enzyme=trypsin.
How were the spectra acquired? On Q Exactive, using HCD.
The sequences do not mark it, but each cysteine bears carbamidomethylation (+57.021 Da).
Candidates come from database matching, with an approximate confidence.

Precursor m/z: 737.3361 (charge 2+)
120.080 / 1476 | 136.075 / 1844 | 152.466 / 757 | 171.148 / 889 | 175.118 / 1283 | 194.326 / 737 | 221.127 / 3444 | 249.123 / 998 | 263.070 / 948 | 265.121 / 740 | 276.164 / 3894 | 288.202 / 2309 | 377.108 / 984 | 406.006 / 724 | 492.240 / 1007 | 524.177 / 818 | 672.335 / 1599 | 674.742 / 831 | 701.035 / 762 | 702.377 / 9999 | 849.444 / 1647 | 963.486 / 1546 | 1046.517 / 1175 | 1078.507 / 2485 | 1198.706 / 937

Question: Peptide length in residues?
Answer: It has 12 residues.

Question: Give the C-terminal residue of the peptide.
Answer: Arginine (R)

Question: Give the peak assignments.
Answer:
m/z 120.080: imm F
m/z 175.118: y1
m/z 221.127: a2
m/z 249.123: b2
m/z 263.070: M[+15.9949]D internal
m/z 276.164: y2
m/z 492.240: y4
m/z 524.177: FM[+15.9949]DN internal
m/z 702.377: y6
m/z 849.444: y7
m/z 963.486: y8
m/z 1078.507: y9

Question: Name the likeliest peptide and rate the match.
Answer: TFM[+15.9949]DNFPITDTR
Probability: 0.99
Alternatives: none